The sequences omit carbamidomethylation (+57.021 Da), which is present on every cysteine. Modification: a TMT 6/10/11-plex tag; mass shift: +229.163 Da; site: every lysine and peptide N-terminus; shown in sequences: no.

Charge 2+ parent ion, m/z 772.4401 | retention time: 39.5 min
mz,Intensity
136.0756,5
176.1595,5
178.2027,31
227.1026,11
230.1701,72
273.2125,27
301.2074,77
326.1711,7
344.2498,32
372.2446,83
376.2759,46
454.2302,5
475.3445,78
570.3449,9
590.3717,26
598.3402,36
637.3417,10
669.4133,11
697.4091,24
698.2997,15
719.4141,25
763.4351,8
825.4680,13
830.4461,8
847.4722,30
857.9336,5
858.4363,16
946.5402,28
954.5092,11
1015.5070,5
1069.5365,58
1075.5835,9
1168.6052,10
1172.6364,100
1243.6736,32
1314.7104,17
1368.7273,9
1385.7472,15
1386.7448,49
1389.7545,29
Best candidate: AAPEVQEDVK [high]
Modified residues: only the fixed ones
Elemental formula: C62[13C]8H116N14[15N]2O22
Theoretical neutral mass: 1542.8659 Da
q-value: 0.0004
Residues whose order the peaks leave open: none
Annotation:
y1	376.2759
y2	475.3445
y3	590.3717
y4	719.4141
y5	847.4722
y6	946.5402
y7	1075.5835
y8	1172.6364
y9	1243.6736
b1	301.2074
b2	372.2446
b4	598.3402
b5	697.4091
b6	825.4680
b7	954.5092
b8	1069.5365
b9	1168.6052
y5-NH3	830.4461
a1	273.2125
a2	344.2498
a4	570.3449
a5	669.4133
parent-H2O++	763.4351
PE internal	227.1026
PEV internal	326.1711
PEVQ internal	454.2302
PEVQED internal	698.2997
cleaved tag	230.1701

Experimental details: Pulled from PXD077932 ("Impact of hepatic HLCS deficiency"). Sample species: Mus musculus. Recorded for this sample: run type: fraction series; material: liver; genotype: Hlcs floxed; time: 24 h fasted; tmt mix: eGFP-injected control and iCre-injected Hlcs liver knockout; fraction: 23. Proteolysis was carried out with trypsin. Note that the data were acquired on Orbitrap Fusion Lumos with HCD fragmentation.